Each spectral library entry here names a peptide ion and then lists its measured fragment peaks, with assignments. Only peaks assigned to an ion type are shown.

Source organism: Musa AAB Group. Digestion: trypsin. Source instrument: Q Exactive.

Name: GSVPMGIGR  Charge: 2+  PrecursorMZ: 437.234
m/z:70.066, i:312, label:Imm-P
m/z:72.081, i:999, label:Imm-V
m/z:86.097, i:698, label:Imm-L/I
m/z:104.053, i:53, label:Imm-M
m/z:175.119, i:102, label:y1
m/z:197.128, i:12, label:int(VP)
m/z:216.133, i:13, label:a3
m/z:226.118, i:178, label:b3-H2O
m/z:228.135, i:13, label:int(GIG)
m/z:229.099, i:54, label:int(PM)
m/z:244.130, i:21, label:b3
m/z:315.673, i:552, label:y6++
m/z:365.206, i:29, label:y7++
m/z:402.245, i:181, label:y4
m/z:533.287, i:96, label:y5
m/z:630.338, i:345, label:y6
Est. probability: 95%

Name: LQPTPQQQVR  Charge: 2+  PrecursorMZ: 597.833
m/z:86.097, i:999, label:Imm-L/I
m/z:175.119, i:124, label:y1
m/z:199.108, i:241, label:int(PT)
m/z:225.123, i:233, label:b2-NH3
m/z:226.119, i:43, label:int(QP)
m/z:242.149, i:588, label:b2
m/z:378.211, i:423, label:y6++
m/z:477.259, i:223, label:y8++
m/z:530.296, i:49, label:y4
m/z:755.413, i:440, label:y6
m/z:856.455, i:58, label:y7
m/z:953.512, i:850, label:y8
Est. probability: 99%